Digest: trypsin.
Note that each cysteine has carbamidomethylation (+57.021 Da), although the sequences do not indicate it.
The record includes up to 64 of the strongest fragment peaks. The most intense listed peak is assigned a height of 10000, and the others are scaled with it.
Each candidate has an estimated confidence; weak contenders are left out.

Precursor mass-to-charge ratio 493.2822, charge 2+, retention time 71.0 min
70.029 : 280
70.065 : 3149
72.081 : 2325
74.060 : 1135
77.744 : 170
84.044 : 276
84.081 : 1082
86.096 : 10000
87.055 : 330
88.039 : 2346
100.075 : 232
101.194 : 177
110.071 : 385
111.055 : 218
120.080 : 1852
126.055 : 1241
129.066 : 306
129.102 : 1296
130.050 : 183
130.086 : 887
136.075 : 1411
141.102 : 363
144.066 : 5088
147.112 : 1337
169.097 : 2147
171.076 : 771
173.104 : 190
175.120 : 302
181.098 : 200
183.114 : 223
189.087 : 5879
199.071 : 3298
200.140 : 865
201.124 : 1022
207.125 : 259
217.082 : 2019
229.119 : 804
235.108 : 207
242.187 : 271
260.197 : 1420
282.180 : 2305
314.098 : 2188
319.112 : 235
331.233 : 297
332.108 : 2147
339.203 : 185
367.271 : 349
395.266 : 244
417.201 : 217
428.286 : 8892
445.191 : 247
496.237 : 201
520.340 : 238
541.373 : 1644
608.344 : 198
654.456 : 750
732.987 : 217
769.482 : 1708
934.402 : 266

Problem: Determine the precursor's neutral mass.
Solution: 984.550 Da; that is (m/z − 1.00728) times 2.

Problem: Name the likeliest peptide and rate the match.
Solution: DTDLIPALK 0.99

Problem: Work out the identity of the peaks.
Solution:
86.096	imm L/I
428.286	y4
189.087	a2
199.071	b2-H2O
70.065	imm P
88.039	a1
282.180	internal IPA
314.098	b3-H2O
169.097	internal PA
332.108	b3
217.082	b2
769.482	y7
541.373	y5
260.197	y2
147.112	y1
129.102	y1-H2O
74.060	imm T
84.081	imm K-NH3
201.124	internal DL-CO
130.086	y1-NH3
229.119	internal DL
654.456	y6
141.102	internal PA-CO
331.233	y3
242.187	y2-H2O
445.191	b4
395.266	internal LIPA
417.201	a4

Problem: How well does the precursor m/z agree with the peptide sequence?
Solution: The mass error is +0.7 ppm, as the calculated m/z is 493.2819.

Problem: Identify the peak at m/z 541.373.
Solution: The annotation at m/z 541.373 is y5, which stands for the last 5 residues (IPALK), charge 1+.